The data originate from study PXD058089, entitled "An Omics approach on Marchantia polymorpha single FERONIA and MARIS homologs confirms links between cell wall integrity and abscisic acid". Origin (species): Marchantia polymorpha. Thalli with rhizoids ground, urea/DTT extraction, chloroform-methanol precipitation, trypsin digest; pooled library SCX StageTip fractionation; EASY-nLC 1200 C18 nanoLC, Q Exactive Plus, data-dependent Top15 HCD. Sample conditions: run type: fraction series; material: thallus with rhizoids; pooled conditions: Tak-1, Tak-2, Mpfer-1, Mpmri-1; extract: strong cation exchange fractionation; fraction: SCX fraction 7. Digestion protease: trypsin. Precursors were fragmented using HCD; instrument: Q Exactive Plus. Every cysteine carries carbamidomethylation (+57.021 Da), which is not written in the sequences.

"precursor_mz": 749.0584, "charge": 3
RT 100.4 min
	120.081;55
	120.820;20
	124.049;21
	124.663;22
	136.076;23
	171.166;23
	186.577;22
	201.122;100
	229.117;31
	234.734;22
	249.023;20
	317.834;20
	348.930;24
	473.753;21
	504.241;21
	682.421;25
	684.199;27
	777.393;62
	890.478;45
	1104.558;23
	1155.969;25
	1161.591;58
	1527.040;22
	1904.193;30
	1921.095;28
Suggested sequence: DIEGLGAMLAIGDVLDTATIEK
ID confidence: 60%
Lower-ranked matches: anything else, 40%
Labelled peaks:
a2	201.12
b2	229.12
y7	777.39
y8	890.48
y11	1161.59